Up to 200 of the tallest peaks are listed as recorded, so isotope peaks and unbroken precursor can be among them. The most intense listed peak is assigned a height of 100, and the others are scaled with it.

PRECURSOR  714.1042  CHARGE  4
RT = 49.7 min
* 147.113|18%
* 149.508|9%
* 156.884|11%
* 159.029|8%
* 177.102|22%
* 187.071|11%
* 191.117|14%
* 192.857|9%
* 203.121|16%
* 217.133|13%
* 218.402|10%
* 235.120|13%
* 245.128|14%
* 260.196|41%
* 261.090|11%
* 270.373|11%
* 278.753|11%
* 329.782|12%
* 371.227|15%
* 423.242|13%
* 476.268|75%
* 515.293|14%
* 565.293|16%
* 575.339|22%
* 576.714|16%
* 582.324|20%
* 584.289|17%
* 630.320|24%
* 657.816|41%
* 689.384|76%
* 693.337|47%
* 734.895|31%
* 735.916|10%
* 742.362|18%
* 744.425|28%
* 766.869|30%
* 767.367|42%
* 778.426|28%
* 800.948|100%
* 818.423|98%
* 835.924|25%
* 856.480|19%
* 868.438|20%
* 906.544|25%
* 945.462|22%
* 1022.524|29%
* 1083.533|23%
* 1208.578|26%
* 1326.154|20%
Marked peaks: 147.113 [y1]; 260.196 [y2]; 476.268 [y4]; 575.339 [y5]; 689.384 [y6]; 818.423 [y7]; 1022.524 [y9]; 1208.578 [y11]; 868.438 [b8]; 693.337 [b12^2+]; 766.869 [b13^2+]; 371.227 [y3-18]; 191.117 [a2]; 187.071 [internal-EG]; 217.133 [internal-PF-28]; 235.120 [internal-PH]; 245.128 [internal-PF]; 767.367 [b13^2+ isotope]
Proposed peptides:
* FAPHEGTKPFIC(cam)FIGEGFENVSELK	0.90
Modifications: carbamidomethylation on C12; Chemical formula: C132H193N31O38S; Error: +1.2 ppm; Bonds covered: 11 of 24; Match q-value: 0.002; Protein's organism: Arabidopsis thaliana; Observed mass: 2852.388 Da; Residues whose order the peaks leave open: F1-K8, P9-C12, G15-E16, G17-F18, S22-E23

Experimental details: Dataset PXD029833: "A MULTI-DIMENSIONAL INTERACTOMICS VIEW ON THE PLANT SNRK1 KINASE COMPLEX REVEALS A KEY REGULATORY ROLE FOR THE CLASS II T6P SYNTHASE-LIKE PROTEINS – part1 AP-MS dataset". The biological source of the sample is Arabidopsis thaliana. Digest: trypsin.